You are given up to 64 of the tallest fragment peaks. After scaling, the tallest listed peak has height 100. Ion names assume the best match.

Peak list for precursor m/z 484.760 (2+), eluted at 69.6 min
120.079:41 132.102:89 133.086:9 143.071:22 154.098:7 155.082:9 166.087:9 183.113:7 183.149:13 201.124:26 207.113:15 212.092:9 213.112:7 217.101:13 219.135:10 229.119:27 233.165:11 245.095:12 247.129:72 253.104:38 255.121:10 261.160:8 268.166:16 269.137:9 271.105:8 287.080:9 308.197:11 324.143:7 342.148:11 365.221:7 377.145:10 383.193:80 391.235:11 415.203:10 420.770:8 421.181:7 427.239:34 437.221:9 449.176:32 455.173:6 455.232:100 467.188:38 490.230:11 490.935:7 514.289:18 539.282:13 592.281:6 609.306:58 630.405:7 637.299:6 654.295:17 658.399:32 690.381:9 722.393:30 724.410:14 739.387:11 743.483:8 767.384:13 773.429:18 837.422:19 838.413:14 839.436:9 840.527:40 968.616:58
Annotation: y1 at 132.102, a2 at 217.101, y2-H2O at 229.119, b2 at 245.095, y2 at 247.129, internal LPG at 268.166, internal PPL at 308.197, b3 at 342.148, internal PLPG at 365.221, internal PGLD at 383.193, b4-CH4SO at 391.235, a4 at 427.239, b4-H2O at 437.221, b4 at 455.232, y5 at 514.289, b6 at 609.306, b7 at 722.393, b8 at 837.422
Best hit: M(ox)PPLPGLDL, 99%
Mods: oxidation on M1 | Share of listed intensity explained: 47% | Cleavages seen: 6 of 8 | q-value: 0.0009 | From protein: DNA-binding protein RFX5 (RFX5, P48382) | Taxon: Homo sapiens | Neutral mass: 967.505 Da | Order taken from the database: M1-P2, P5-G6

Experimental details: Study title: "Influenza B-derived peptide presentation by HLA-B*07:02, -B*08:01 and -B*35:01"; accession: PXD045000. The sample was sourced from Homo sapiens. Conditions of this sample: strain: C1R.B*07:02; material: B-lymphoblastoid cells; genotype: transfected with HLA-B*07:02; treatment: uninfected; extract: HLA class I peptides immunopurified with W6/32 antibody; fraction: pool 4. The workflow contained no protease digestion step. The instrument in this experiment was Q Exactive.